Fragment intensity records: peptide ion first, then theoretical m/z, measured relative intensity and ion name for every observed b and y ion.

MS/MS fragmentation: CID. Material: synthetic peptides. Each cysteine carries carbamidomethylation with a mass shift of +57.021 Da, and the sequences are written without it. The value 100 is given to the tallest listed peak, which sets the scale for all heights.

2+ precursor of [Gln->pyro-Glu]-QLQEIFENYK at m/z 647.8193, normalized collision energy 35
225.12	1	b2+
310.18	3	y2+
353.18	11	b3+
424.22	12	y3+
482.22	38	b4+
535.76	9	y8++
553.26	35	y4+
592.30	1	y9++
595.31	65	b5+
700.33	100	y5+
742.38	22	b6+
813.41	15	y6+
871.42	5	b7+
942.46	9	y7+
985.46	2	b8+
1148.53	5	b9+

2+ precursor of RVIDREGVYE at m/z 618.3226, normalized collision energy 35
256.18	1	b2+
311.12	17	y2+
320.70	6	b5++
369.26	6	b3+
376.68	3	y6++
385.22	13	b6++
413.73	6	b7++
434.20	1	y7++
463.26	14	b8++
467.21	10	y4+
484.29	94	b4+
544.80	40	b9++
596.26	2	y5+
640.39	2	b5+
752.36	100	y6+
867.38	7	y7+
980.47	11	y8+
1079.54	13	y9+

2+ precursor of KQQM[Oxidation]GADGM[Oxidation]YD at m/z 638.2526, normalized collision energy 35
257.16	3	b2+
297.11	28	y2+
330.66	2	b6++
385.22	5	b3+
416.68	4	b8++
444.14	6	y3+
490.20	16	b9++
501.16	11	y4+
532.25	12	b4+
571.73	100	b10++
589.28	11	b5+
616.19	48	y5+
660.31	33	b6+
687.23	5	y6+
744.25	12	y7+
775.34	24	b7+
832.36	7	b8+
891.29	23	y8+
979.40	47	b9+
1019.34	8	y9+
1147.40	2	y10+

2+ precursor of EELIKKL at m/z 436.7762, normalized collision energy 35
259.09	50	b2+
260.20	50	y2+
307.73	25	y5++
371.23	100	b6++
372.18	75	b3+
388.29	100	y3+
501.38	50	y4+
614.46	100	y5+
741.45	75	b6+

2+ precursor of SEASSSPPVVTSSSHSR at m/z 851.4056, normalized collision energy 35
288.12	3	b3+
375.15	2	b4+
399.21	3	y3+
480.25	1	y9++
486.24	4	y4+
528.78	2	y10++
549.22	4	b6+
573.27	4	y5+
577.30	54	y11++
620.82	7	y12++
646.27	2	b7+
660.31	11	y6+
664.33	3	y13++
707.85	7	y14++
743.32	12	b8+
761.35	31	y7+
807.89	2	y16++
842.39	16	b9+
860.42	17	y8+
941.46	6	b10+
959.49	2	y9+
1042.51	2	b11+
1056.54	14	y10+
1153.60	100	y11+
1240.63	13	y12+
1327.66	4	y13+
1414.69	1	y14+
1440.66	2	b15+

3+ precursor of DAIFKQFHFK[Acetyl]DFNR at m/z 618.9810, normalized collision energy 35
187.07	5	b2+
276.13	5	y4++
289.16	2	y2+
300.16	14	b3+
361.19	1	y5++
425.73	1	b7++
434.72	30	y6++
436.23	27	y3+
447.22	4	b4+
494.26	11	b8++
503.25	17	y7++
551.26	24	y4+
567.79	5	b9++
575.32	2	b5+
576.78	14	y8++
640.81	18	y9++
652.84	3	b10++
703.38	4	b6+
704.86	76	y10++
710.36	24	b11++
721.36	21	y5+
778.39	100	y11++
783.89	2	b12++
834.94	39	y12++
840.91	4	b13++
850.45	7	b7+
868.43	30	y6+
870.45	2	y13++
987.50	12	b8+
1005.49	6	y7+
1152.56	4	y8+
1280.62	1	y9+

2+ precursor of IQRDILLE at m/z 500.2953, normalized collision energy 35
148.06	8	y1+
242.15	4	b2+
261.14	35	y2+
313.68	1	b5++
370.23	23	b6++
374.23	7	y3+
398.25	4	b3+
426.77	52	b7++
443.75	3	y7++
487.31	4	y4+
513.28	2	b4+
602.34	5	y5+
626.36	20	b5+
739.45	100	b6+
758.44	11	y6+
852.53	72	b7+
886.50	1	y7+

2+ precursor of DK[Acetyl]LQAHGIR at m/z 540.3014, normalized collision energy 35
175.12	7	y1+
241.65	3	y4++
286.14	43	b2+
288.20	5	y2+
299.66	2	b5++
341.19	2	y6++
345.22	41	y3+
368.19	1	b6++
396.70	2	b7++
397.74	14	y7++
399.22	32	b3+
453.25	1	b8++
482.28	100	y4+
527.28	9	b4+
553.32	51	y5+
598.32	10	b5+
681.38	66	y6+
735.38	29	b6+
792.40	6	b7+
794.46	60	y7+
905.48	15	b8+

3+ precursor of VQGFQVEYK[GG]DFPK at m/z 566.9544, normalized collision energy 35
228.13	12	b2+
244.17	4	y2+
285.16	1	b3+
374.70	2	y5++
391.23	8	y3+
432.22	4	b4+
456.23	6	y6++
506.26	6	y4+
520.76	4	y7++
560.28	2	b5+
634.32	4	y9++
654.81	6	b10++
659.35	4	b6+
707.85	5	y10++
728.35	6	b11++
736.36	100	y11++
748.40	5	y5+
788.39	4	b7+
800.39	14	y12++
911.46	9	y6+
1040.50	4	y7+
1139.57	2	y8+

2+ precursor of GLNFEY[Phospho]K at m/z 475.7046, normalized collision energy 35
147.11	1	y1+
171.11	19	b2+
285.16	14	b3+
333.63	2	y4++
390.14	84	y2+
432.22	13	b4+
447.19	8	y6++
519.19	32	y3+
561.27	6	b5+
666.25	55	y4+
780.30	100	y5+
804.30	3	b6+

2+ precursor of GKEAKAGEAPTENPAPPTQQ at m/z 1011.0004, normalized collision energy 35
386.20	1	b4+
473.24	4	y4+
514.30	3	b5+
570.29	96	y5+
585.34	2	b6+
641.33	1	y6+
642.36	2	b7+
738.38	11	y7+
771.40	12	b8+
774.89	1	b16++
842.44	26	b9+
852.42	11	y8+
853.92	3	y17++
873.94	4	b18++
918.44	4	y18++
937.97	18	b19++
939.49	3	b10+
1040.54	2	b11+
1169.58	18	b12+
1179.56	25	y11+
1250.60	13	y12+
1283.62	22	b13+
1380.68	2	b14+
1436.67	4	y14+
1451.71	100	b15+
1507.70	4	y15+
1548.77	4	b16+
1635.80	1	y16+
1706.83	1	y17+

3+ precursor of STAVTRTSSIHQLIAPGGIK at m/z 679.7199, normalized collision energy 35
260.12	2	b3+
271.67	3	y6++
308.67	1	b6++
317.22	2	y3+
359.19	3	b4+
374.24	2	y4+
384.75	1	y8++
446.23	2	b9++
448.78	2	y9++
471.29	28	y5+
502.77	8	b10++
517.31	28	y10++
542.33	24	y6+
571.30	58	b11++
573.85	19	y11++
616.34	13	b6+
617.37	9	y12++
635.33	100	b12++
655.41	50	y7+
660.89	7	y13++
691.87	40	b13++
711.41	3	y14++
717.39	2	b7+
748.41	29	b14++
768.50	47	y8+
783.93	27	b15++
789.46	1	y15++
804.42	13	b8+
832.46	3	b16++
839.98	9	y16++
860.97	2	b17++
889.48	13	b18++
891.45	5	b9+
896.56	34	y9+
925.04	22	y18++
946.02	16	b19++
975.56	2	y19++
1004.54	41	b10+
1033.62	3	y10+
1141.60	12	b11+

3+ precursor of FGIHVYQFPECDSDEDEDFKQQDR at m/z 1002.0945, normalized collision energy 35
290.15	2	y2+
337.68	1	y5++
411.22	7	y6++
418.20	6	y3+
455.24	11	b4+
468.73	3	y7++
496.75	1	b8++
533.25	9	y8++
546.26	22	y4+
554.31	24	b5+
590.77	4	y9++
609.80	1	b10++
655.29	12	y10++
674.36	13	y5+
689.82	4	b11++
712.80	3	y11++
717.37	12	b6+
747.33	3	b12++
756.32	27	y12++
790.85	1	b13++
813.83	6	y13++
821.43	29	y6+
845.43	22	b7+
848.36	1	b14++
893.84	18	y14++
912.88	3	b15++
936.45	14	y7+
958.37	8	y15++
970.39	16	b16++
992.50	37	b8+
1006.89	6	y16++
1034.92	2	b17++
1065.50	14	y8+
1080.43	45	y17++
1089.55	2	b9+
1092.43	7	b18++
1144.46	8	y18++
1165.96	4	b19++
1180.52	12	y9+
1218.59	11	b10+
1225.99	100	y19++
1275.52	39	y20++
1294.04	2	b21++
1309.57	9	y10+
1344.05	9	y21++
1358.07	3	b22++
1378.62	4	b11+
1415.58	13	b23++
1424.59	4	y11+
1493.65	8	b12+
1511.62	10	y12+
1580.68	2	b13+
1626.65	2	y13+
1695.71	4	b14+
1786.68	2	y14+
1824.75	2	b15+
1939.78	2	b16+